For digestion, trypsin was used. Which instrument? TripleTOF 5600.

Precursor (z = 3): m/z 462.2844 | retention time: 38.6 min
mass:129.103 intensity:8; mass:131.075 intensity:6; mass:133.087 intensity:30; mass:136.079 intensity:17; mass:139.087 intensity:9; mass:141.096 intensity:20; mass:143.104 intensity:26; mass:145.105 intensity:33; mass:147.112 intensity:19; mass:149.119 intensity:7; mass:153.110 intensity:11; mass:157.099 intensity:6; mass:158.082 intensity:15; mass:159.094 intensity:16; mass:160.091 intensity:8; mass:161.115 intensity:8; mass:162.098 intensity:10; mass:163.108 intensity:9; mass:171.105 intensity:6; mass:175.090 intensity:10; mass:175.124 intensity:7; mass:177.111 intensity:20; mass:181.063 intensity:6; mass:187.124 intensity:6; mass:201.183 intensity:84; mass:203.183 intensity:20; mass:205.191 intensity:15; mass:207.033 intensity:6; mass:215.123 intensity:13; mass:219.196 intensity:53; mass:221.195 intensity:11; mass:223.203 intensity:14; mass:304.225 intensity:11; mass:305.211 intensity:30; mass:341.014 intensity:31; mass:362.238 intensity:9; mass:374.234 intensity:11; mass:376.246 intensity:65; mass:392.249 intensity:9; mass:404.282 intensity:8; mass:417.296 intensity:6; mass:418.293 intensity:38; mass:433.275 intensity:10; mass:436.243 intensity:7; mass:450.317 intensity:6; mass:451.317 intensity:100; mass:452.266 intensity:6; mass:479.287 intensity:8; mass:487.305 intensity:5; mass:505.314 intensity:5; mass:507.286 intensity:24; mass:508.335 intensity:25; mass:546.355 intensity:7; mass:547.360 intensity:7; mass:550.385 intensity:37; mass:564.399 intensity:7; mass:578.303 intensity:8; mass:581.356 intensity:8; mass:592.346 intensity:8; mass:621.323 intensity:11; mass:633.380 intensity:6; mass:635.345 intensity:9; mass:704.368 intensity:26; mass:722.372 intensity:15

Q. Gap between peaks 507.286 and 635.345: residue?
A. The spacing of 128.059 matches glutamine (Q), whose residue mass is 128.059.

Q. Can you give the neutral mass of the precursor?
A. That works out to 1383.831 Da: (m/z − 1.00728) × 3.

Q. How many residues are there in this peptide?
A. Peptide length = 7 residues.

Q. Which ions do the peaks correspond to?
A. 451.317: y1 | 376.246: b1 | 550.385: y2 | 305.211: whole tag | 704.368: b4-H2O | 507.286: b2 | 722.372: b4 | 635.345: b3 | 479.287: a2

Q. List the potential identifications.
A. [+304.2054]-AMQSLVK[+304.2054]
Match confidence: 99%